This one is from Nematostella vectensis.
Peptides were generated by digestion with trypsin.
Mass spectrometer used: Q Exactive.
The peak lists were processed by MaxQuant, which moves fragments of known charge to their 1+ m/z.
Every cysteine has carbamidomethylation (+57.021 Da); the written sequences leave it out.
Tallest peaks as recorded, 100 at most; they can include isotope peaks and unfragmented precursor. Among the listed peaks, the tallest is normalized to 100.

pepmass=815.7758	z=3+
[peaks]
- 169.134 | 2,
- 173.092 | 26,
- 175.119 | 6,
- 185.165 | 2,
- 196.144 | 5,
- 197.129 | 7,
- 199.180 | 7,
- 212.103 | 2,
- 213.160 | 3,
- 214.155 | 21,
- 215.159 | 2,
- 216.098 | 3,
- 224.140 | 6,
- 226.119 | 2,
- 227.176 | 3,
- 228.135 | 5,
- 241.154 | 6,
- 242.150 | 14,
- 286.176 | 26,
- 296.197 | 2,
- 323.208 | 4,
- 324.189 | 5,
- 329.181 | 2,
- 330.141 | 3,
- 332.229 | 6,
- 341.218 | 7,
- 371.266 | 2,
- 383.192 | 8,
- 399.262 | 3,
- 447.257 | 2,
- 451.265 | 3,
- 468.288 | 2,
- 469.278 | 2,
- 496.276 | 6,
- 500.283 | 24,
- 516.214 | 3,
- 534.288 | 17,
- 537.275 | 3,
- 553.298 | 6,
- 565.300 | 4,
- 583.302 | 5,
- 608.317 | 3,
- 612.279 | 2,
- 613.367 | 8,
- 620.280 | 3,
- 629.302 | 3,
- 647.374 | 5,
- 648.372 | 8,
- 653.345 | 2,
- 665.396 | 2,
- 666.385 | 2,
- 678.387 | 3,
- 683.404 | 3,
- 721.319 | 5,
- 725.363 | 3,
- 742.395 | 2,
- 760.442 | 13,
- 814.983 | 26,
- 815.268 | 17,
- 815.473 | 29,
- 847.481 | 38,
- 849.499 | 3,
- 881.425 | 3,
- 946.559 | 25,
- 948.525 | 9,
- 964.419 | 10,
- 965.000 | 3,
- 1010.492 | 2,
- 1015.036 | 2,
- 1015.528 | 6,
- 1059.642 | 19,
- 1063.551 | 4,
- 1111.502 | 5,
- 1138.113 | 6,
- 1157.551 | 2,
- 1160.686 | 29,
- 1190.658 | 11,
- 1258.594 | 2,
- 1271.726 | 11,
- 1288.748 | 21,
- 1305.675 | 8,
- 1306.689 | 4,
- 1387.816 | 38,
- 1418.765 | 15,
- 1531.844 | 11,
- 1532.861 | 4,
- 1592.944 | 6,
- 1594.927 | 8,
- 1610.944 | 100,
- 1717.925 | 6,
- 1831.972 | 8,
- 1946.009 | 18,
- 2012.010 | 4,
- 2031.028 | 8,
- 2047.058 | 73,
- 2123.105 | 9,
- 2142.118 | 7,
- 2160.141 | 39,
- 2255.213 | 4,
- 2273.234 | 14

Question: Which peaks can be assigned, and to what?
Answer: 175.119 (y1 +R); 500.283 (y4 +PVE); 613.367 (y5 +L); 760.442 (y6 +F); 847.481 (y7 +S); 948.525 (y8 +T); 1190.658 (y10 +KN); 1305.675 (y11 +D); 653.345 (y11^2); 1418.765 (y12 +I); 1531.844 (y13 +L); 1717.925 (y14 +W); 1831.972 (y15 +N); 2047.058 (y17 +TN); 2160.141 (y18 +I); 2273.234 (y19 +L); 173.092 (b2 +TA); 286.176 (b3 +L); 399.262 (b4 +I); 1015.036 (y17-18^2); 1015.528 (y17-17^2); 2142.118 (y18-18); 2255.213 (y19-18); 965.000 (b17-17^2); 371.266 (a4); 169.134 (int. PV-28); 197.129 (int. PV); 199.180 (int. LI-28); 216.098 (int. TN); 227.176 (int. LI); 329.181 (int. ITN); 330.141 (int. TNN); 1306.689 (y11 iso1)

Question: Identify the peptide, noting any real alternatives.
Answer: TALITNNWLIDKNTSFLPVER
Probability correct: 99%

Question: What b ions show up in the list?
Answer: b2, b3 and b4.

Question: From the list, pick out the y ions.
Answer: y1, y4, y5, y6, y7, y8, y10, y11, y12, y13, y14, y15, y17, y18 and y19.